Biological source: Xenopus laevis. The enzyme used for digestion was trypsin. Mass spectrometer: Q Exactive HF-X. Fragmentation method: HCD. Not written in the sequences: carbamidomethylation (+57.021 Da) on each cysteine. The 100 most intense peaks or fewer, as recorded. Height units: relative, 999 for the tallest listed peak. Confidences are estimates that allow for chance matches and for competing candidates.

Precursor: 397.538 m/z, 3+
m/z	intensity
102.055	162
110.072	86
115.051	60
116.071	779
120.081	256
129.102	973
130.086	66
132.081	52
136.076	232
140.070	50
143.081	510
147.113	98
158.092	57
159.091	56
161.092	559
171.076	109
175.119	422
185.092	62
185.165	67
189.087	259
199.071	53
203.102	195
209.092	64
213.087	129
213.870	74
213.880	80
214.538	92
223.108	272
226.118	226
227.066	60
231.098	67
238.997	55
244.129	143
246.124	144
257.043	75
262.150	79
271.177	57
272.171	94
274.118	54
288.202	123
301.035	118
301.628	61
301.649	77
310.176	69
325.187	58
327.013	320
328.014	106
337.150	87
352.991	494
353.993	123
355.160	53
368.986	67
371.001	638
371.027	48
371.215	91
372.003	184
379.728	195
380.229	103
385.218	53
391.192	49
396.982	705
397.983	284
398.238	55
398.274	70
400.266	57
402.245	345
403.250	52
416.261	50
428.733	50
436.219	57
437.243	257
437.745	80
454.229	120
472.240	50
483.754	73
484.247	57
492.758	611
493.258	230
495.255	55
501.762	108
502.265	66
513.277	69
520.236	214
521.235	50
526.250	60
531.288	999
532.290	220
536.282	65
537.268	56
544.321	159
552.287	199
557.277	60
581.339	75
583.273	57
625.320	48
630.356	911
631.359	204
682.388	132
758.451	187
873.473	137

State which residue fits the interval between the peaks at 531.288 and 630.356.
Gap: 99.068 | Match: valine (V) | Residue mass: 99.068

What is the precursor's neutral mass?
It is 1189.592 Da, since (m/z − 1.00728) × 3 gives that value.

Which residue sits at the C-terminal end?
Arginine [R].

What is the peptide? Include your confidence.
STEDKVENIR, 99%

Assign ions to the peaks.
| m/z | ion |
|---|---|
| 531.288 | y4 |
| 630.356 | y5 |
| 492.758 | y8-H2O^2 |
| 161.092 | a2 |
| 175.119 | y1 |
| 402.245 | y3 |
| 189.087 | b2 |
| 437.243 | y7^2 |
| 493.258 | y8-H2O^2 M+1 |
| 532.290 | y4 M+1 |
| 631.359 | y5 M+1 |
| 552.287 | y9^2 |
| 379.728 | y6^2 |
| 758.451 | y6 |
| 102.055 | E immonium |
| 873.473 | y7 |
| 288.202 | y2 |
| 171.076 | b2-H2O |
| 501.762 | y8^2 |
| 380.229 | y6^2 M+1 |
| 371.215 | y6-NH3^2 |
| 437.745 | y7^2 M+1 |
| 513.277 | y4-H2O |
| 502.265 | y8^2 M+1 |
| 158.092 | y1-NH3 |
| 271.177 | y2-NH3 |
| 385.218 | y3-NH3 |
| 403.250 | y3 M+1 |
| 472.240 | internal EDKV |
| 428.733 | y7-NH3^2 |

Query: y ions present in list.
y1, y2, y3, y4, y5, y6, y7, y8 and y9.

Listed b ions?
b2.

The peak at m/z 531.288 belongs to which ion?
mz=531.288; ion=y4; description=the last 4 residues (ENIR), charge 1+

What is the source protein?
Uncharacterized protein (Q0P3R8), residues 186 to 195; it is shared, with other genes numbering 1.